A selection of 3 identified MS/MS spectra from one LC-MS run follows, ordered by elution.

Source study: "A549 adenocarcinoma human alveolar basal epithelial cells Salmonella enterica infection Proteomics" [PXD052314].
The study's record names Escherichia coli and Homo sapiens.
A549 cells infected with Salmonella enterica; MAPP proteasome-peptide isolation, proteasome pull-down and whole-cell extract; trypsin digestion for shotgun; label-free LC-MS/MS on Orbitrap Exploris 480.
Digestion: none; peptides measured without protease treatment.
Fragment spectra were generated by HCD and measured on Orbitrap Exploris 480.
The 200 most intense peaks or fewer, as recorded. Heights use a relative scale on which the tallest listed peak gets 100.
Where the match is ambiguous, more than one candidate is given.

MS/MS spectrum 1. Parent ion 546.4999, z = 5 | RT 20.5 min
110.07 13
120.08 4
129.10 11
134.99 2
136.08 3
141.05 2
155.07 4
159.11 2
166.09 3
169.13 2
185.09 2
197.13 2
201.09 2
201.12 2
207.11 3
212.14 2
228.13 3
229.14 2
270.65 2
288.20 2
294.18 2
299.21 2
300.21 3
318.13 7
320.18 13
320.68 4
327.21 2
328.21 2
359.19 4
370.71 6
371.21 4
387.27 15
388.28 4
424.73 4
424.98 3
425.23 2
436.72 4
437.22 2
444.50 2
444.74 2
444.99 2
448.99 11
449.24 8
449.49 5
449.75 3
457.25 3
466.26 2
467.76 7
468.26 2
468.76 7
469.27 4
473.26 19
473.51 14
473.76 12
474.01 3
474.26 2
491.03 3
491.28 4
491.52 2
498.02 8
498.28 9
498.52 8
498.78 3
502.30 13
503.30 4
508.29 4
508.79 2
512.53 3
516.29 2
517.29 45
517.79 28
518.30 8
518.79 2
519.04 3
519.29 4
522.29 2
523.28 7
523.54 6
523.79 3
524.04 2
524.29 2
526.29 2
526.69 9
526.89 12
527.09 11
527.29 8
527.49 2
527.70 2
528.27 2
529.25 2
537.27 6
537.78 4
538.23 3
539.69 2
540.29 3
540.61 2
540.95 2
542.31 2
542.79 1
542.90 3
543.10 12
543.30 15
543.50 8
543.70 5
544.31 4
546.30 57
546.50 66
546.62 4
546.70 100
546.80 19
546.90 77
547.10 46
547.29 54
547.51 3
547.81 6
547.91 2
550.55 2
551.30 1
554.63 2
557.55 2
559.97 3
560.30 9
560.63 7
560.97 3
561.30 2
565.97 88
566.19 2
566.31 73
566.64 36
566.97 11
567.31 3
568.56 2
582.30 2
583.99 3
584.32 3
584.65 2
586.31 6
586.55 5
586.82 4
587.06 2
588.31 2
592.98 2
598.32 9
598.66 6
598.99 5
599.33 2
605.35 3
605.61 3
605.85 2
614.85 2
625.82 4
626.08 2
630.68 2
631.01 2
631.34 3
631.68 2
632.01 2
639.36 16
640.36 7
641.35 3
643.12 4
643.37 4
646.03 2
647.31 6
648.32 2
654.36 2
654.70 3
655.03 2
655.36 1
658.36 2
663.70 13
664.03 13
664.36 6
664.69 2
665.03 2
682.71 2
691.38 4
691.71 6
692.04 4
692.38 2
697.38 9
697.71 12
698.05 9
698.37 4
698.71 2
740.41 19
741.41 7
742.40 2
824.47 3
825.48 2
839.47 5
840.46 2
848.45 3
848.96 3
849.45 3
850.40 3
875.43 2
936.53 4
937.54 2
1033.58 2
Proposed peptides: {"GRSRSAQEPARKKQDPPVTHDLRV": "fairly high"}
Formula: C114H194N42O36 | Theoretical neutral mass: 2727.4641 Da | Mass error: -0.4 ppm | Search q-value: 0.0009
Peak assignments: Imm-H = 110.07, internal-PV-CO = 169.13, internal-PV = 197.13, internal-VT = 201.12, internal-PPV = 294.18, y5(2+) = 320.18, y5(2+) 13C = 320.68, y6(2+) = 370.71, y6(2+) 13C = 371.21, y3 = 387.27, y3 13C = 388.28, b8(2+) = 436.72, b8(2+) 13C = 437.22, y8(2+) = 468.76, y8(2+) 13C = 469.27, y4 = 502.30, y4 13C = 503.30, y9-H2O(2+) = 508.29, y9-H2O(2+) 13C = 508.79, y9(2+) = 517.29, y9(2+) 13C = 517.79, y9(2+) 13C2 = 518.30, b5-H2O = 526.29, precursor-H2O(5+) = 542.90, precursor-NH3(5+) = 543.10, precursor-NH3(5+) 13C = 543.30, precursor-NH3(5+) 13C2 = 543.50, precursor-NH3(5+) 13C3 = 543.70, precursor(5+) = 546.50, precursor(5+) 13C = 546.70, precursor(5+) 13C2 = 546.90, precursor(5+) 13C3 = 547.10, b15(3+) = 565.97, b15(3+) 13C = 566.31, b15(3+) 13C2 = 566.64, b15(3+) 13C3 = 566.97, b16(3+) = 598.32, b16(3+) 13C = 598.66, b16(3+) 13C2 = 598.99, b16(3+) 13C3 = 599.33, b17(3+) = 630.68, b17(3+) 13C = 631.01, b17(3+) 13C2 = 631.34, y5 = 639.36, y5 13C = 640.36, internal-PPVTHD = 647.31, b18(3+) = 663.70, b18(3+) 13C = 664.03, b18(3+) 13C2 = 664.36, b18(3+) 13C3 = 664.69, b19(3+) = 697.38, b19(3+) 13C = 697.71, b19(3+) 13C2 = 698.05, y6 = 740.41, y6 13C = 741.41, y7 = 839.47, b15(2+) = 848.45, y8 = 936.53, y9 = 1033.58

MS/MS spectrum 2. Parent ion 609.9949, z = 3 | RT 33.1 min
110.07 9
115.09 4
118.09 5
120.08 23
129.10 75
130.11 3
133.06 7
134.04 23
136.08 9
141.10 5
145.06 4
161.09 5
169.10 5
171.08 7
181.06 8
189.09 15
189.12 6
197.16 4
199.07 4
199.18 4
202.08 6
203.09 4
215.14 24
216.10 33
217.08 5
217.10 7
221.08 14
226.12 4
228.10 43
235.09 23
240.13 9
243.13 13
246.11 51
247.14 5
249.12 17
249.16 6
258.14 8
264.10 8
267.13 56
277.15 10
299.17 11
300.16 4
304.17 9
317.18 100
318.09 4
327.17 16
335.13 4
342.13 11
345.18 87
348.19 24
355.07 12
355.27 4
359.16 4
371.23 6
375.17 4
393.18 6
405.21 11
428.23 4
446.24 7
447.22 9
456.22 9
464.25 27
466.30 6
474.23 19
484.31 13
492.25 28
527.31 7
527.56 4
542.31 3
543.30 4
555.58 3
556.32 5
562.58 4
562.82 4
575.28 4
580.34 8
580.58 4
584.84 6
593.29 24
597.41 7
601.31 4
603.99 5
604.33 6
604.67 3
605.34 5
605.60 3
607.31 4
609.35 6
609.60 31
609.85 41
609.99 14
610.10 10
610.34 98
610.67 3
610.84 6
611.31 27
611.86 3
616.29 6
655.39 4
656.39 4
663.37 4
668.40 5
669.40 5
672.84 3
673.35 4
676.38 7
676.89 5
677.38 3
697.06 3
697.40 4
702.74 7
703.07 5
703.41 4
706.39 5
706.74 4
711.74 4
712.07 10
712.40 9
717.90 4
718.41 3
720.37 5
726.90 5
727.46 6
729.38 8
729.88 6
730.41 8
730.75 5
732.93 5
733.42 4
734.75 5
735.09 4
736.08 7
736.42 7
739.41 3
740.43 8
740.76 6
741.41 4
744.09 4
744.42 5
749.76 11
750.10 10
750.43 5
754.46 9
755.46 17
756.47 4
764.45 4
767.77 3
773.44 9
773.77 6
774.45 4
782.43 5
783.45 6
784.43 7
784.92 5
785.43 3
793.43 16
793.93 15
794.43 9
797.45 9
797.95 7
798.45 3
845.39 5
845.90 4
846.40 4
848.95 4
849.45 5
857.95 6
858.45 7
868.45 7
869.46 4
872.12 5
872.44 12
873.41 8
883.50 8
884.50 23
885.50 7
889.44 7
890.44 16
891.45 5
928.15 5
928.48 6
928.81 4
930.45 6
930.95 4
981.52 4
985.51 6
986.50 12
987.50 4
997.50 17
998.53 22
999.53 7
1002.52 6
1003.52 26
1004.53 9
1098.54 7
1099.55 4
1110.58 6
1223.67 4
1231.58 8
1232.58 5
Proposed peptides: {"LEKLLPERKEVEETD": "fairly high"}
Formula: C79H134N20O29 | Theoretical neutral mass: 1826.9626 Da | Mass error: +0.2 ppm | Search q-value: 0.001
Peak assignments: y1 = 134.04, a2 = 215.14, y2-H2O = 217.08, y2 = 235.09, b2 = 243.13, b3 = 371.23, b4-H2O = 466.30, b4 = 484.31, precursor-H2O(3+) = 603.99, precursor-H2O(3+) 13C = 604.33, precursor-H2O(3+) 13C2 = 604.67, precursor(3+) = 609.99, y10(2+) = 616.29, b11(2+) = 668.40, y11(2+) = 672.84, y12-H2O(2+) = 720.37, y12(2+) = 729.38, y12(2+) 13C = 729.88, b12(2+) = 732.93, b12(2+) 13C = 733.42, y13-H2O(2+) = 784.43, y13-H2O(2+) 13C = 784.92, y13-H2O(2+) 13C2 = 785.43, y13(2+) = 793.43, y13(2+) 13C = 793.93, y13(2+) 13C2 = 794.43, b13(2+) = 797.45, b13(2+) 13C = 797.95, b13(2+) 13C2 = 798.45, y14(2+) = 857.95, y14(2+) 13C = 858.45, y10 = 1231.58, y10 13C = 1232.58
Further peaks fit a co-eluting peptide: SQIGRIVENSD [z=2] - b2 = 216.10, y2 = 221.08, b5 = 542.31, b6 = 655.39, b7 = 754.46, b8 = 883.50, y8 = 889.44, y9 = 1002.52

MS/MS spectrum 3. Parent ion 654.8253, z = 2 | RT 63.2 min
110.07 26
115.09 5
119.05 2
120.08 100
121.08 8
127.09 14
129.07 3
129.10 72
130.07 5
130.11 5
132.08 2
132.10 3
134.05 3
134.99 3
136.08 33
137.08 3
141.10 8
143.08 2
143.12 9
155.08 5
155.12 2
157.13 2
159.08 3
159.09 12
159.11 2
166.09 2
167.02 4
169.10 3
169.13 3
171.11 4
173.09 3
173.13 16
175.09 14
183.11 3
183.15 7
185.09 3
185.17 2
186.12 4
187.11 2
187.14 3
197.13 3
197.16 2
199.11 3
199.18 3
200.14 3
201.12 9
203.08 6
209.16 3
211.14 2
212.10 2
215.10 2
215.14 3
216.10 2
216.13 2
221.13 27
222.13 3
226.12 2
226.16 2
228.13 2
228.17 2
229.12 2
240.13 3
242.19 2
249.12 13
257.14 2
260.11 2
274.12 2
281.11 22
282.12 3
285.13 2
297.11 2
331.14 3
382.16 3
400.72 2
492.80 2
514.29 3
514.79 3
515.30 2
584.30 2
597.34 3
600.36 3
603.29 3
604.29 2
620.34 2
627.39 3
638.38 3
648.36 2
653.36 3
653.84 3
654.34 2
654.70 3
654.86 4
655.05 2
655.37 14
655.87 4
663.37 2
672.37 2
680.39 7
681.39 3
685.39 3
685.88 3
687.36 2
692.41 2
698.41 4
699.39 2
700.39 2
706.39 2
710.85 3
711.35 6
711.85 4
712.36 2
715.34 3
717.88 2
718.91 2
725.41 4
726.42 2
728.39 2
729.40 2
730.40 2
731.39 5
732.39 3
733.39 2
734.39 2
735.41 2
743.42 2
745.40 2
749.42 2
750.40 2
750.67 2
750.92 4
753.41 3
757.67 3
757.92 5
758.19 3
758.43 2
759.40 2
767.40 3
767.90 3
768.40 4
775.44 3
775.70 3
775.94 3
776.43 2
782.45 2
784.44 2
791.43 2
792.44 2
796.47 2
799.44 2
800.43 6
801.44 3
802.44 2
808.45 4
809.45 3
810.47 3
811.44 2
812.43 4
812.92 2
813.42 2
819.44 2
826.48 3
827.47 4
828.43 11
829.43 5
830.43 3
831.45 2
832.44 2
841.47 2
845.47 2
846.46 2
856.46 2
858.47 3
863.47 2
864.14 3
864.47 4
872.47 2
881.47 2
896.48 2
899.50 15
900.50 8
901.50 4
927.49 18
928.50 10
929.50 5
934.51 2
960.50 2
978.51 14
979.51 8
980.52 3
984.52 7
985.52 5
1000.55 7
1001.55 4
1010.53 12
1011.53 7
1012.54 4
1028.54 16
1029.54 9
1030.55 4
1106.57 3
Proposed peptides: {"AMQPRMLVTFD": "fairly high"}
Formula: C57H93N15O16S2 | Theoretical neutral mass: 1307.6366 Da | Mass error: -0.4 ppm
Peak assignments: Imm-F = 120.08, Imm-F 13C = 121.08, y1 = 134.05, a2 = 175.09, b2 = 203.08, y2 = 281.11, y2 13C = 282.12, b3 = 331.14, y3 = 382.16, b5 = 584.30, internal-PRMLVT = 698.41, b6 = 715.34, a7 = 800.43, a7 13C = 801.44, a7 13C2 = 802.44, b7 = 828.43, b7 13C = 829.43, b7 13C2 = 830.43, a8 = 899.50, a8 13C = 900.50, a8 13C2 = 901.50, b8 = 927.49, b8 13C = 928.50, b8 13C2 = 929.50, y8-H2O = 960.50, y8 = 978.51, y8 13C = 979.51, y8 13C2 = 980.52, a9 = 1000.55, a9 13C = 1001.55, b9-H2O = 1010.53, b9-H2O 13C = 1011.53, b9-H2O 13C2 = 1012.54, b9 = 1028.54, b9 13C = 1029.54, b9 13C2 = 1030.55, y9 = 1106.57